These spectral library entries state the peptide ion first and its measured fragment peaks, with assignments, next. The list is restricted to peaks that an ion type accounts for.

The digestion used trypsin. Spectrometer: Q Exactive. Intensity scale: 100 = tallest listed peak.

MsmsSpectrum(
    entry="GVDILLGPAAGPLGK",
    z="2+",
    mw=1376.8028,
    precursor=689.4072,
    mass=[129.102, 157.097, 268.166, 272.123, 342.201, 357.213, 385.207, 414.272, 471.293, 710.418, 767.439, 880.512, 993.590],
    abundance=[18, 14, 19, 87, 15, 27, 28, 16, 82, 52, 100, 57, 18],
    assignment=["a2", "b2", "internal-LGP", "b3", "internal-DIL", "a4", "b4", "y4", "y5", "y8", "y9", "y10", "y11"]
)
Assignment confidence: very high, 99%

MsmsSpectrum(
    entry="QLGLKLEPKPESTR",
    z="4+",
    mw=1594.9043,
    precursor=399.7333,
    mass=[101.071, 102.055, 175.119, 214.154, 224.139, 225.123, 281.160, 295.150, 318.215, 353.219, 359.197, 363.197, 371.228, 394.241, 395.230, 407.724, 452.260, 463.239, 492.239, 522.336, 523.328, 528.786, 589.293, 592.833, 636.406, 814.440],
    abundance=[4, 5, 8, 5, 6, 8, 11, 23, 4, 4, 4, 19, 5, 9, 6, 18, 5, 25, 16, 4, 3, 4, 100, 6, 5, 15],
    assignment=["a1", "immonium E", "y1", "a2", "b2-H2O", "b2-NH3", "b3-H2O", "y5 2+", "b6-H2O 2+", "internal-KLE-H2O", "y6 2+", "y3", "internal-KLE", "b4-H2O", "precursor-H2O 4+", "y7 2+", "y12 3+", "y8-H2O 2+", "y4", "b5-H2O", "b5-NH3", "y9 2+", "y5", "y10 2+", "b6-NH3", "y7"]
)
Assignment confidence: very high, 99%